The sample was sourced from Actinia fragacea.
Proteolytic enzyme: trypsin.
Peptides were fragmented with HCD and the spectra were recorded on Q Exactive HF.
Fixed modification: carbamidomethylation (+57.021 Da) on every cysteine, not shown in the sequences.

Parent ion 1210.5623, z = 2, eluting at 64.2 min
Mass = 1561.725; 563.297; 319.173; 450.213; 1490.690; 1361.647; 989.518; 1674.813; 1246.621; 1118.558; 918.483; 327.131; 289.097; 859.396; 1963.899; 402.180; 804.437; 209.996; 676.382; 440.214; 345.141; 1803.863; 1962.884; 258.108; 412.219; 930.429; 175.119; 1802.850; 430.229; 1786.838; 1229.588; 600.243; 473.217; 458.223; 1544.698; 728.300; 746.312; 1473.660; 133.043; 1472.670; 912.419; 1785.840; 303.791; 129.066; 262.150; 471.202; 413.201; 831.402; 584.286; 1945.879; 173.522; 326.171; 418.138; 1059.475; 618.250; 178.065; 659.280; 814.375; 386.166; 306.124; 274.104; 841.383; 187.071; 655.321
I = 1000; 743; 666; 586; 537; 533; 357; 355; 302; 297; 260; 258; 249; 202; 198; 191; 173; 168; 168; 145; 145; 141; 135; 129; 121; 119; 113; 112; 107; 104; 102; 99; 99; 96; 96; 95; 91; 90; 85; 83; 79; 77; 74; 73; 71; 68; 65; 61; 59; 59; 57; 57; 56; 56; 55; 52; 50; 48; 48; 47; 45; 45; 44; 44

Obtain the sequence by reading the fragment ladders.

Neutral mass 2419.110 Da (precursor m/z 1210.5623, 2+).

y series, read from the C-terminus, beginning at water plus a proton (19.018):
y1 175.119: +156.101 = R
y2 262.150: +87.031 = S
y3 319.173: +57.023 = G
y4 450.213: +131.040 = M
y5 563.297: +113.084 = L/I
y6 676.382: +113.085 = L/I
y7 804.437: +128.055 = Q
y8 918.483: +114.046 = N
y9 989.518: +71.035 = A
y10 1118.558: +129.040 = E
y11 1246.621: +128.063 = Q
y12 1361.647: +115.026 = D
y13 1490.690: +129.043 = E
y14 1561.725: +71.035 = A
y15 1674.813: +113.088 = L/I
y17 1962.884: +288.071 = a mass that would fit C(+57.02) + Q
Last y ion to whole peptide (MH+): 457.23 = an unassigned stretch

b series, read from the N-terminus, beginning at a proton (1.007):
b 129.066: +128.059 = a mass that would fit Q, or A + G
b 258.108: +129.042 = E
b 345.141: +87.033 = S
b 458.223: +113.082 = L/I
b 618.250: +160.027 = C(+57.02)
b 746.312: +128.062 = Q
b 859.396: +113.084 = L/I
b 930.429: +71.033 = A
b 1059.475: +129.046 = E

These singly charged ions give only part of the sequence: [gap 128.059]ESLCQLAEDQEANQLLMGSR. Leu and Ile weigh the same, so both are written L.

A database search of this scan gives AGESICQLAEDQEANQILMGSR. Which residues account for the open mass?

Gap 128.059 -> AG (128.059)
Peptide mass: 2419.111 Da (calculated).

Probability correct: 0.99
Interpreted peaks: 129.066 [b2]; 133.043 [Imm-C(cam)]; 175.119 [y1]; 187.071 [int(GE)]; 258.108 [b3]; 262.150 [y2]; 274.104 [int(GES)]; 289.097 [int(CQ)]; 319.173 [y3]; 327.131 [b4-H2O]; 345.141 [b4]; 402.180 [int(ICQ)]; 430.229 [a5]; 440.214 [b5-H2O]; 450.213 [y4]; 458.223 [b5]; 473.217 [int(CQLA)]; 563.297 [y5]; 600.243 [b6-H2O]; 618.250 [b6]; 676.382 [y6]; 728.300 [b7-H2O]; 746.312 [b7]; 804.437 [y7]; 831.402 [a8]; 841.383 [b8-H2O]; 859.396 [b8]; 912.419 [b9-H2O]; 918.483 [y8]; 930.429 [b9]; 989.518 [y9]; 1059.475 [b10]; 1118.558 [y10]; 1229.588 [y11-NH3]; 1246.621 [y11]; 1361.647 [y12]; 1472.670 [y13-H2O]; 1473.660 [y13-NH3]; 1490.690 [y13]; 1544.698 [y14-NH3]; 1561.725 [y14]; 1674.813 [y15]; 1785.840 [y16-NH3]; 1786.838 [y16-NH3 13C]; 1802.850 [y16]; 1803.863 [y16 13C]; 1945.879 [y17-NH3]; 1962.884 [y17]; 1963.899 [y17 13C]